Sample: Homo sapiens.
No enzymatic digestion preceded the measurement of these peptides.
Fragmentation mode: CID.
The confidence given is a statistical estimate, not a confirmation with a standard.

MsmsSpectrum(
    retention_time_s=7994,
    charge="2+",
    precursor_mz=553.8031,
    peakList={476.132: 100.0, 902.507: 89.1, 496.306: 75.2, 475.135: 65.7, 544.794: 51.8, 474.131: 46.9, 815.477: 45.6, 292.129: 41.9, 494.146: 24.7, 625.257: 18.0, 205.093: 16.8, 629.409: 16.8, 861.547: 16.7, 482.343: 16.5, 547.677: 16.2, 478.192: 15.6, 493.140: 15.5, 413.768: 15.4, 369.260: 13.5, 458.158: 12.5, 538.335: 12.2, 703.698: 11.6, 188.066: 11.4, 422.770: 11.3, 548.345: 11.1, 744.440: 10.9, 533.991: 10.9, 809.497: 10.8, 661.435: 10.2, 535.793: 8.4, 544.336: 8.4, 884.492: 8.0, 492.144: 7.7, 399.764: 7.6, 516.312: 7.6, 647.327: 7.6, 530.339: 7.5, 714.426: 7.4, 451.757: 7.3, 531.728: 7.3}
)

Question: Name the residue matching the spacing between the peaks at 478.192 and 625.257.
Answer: The residue mass of phenylalanine (F) is 147.068, which matches the gap of 147.065.

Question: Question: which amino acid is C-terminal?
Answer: That is tryptophan (W).

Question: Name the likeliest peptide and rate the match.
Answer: RVIIFDASW (0.99)

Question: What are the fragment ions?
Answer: 292.129 [y2], 478.192 [y4], 625.257 [y5], 369.260 [b3], 482.343 [b4], 629.409 [b5], 744.440 [b6], 815.477 [b7], 902.507 [b8], 451.757 [b8^2], 884.492 [b8-H2O], 544.794 [p-H2O^2]

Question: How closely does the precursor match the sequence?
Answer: theoretical_mz=553.8033; error=-0.3 ppm.

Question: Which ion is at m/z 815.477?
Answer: m/z 815.477, ion b7, the first 7 residues (RVIIFDA), charge 1+.

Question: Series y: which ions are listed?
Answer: y2, y4 and y5.

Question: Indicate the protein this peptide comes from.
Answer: Transcriptional regulator ATRX (ATRX, P46100), residues 2131 to 2139.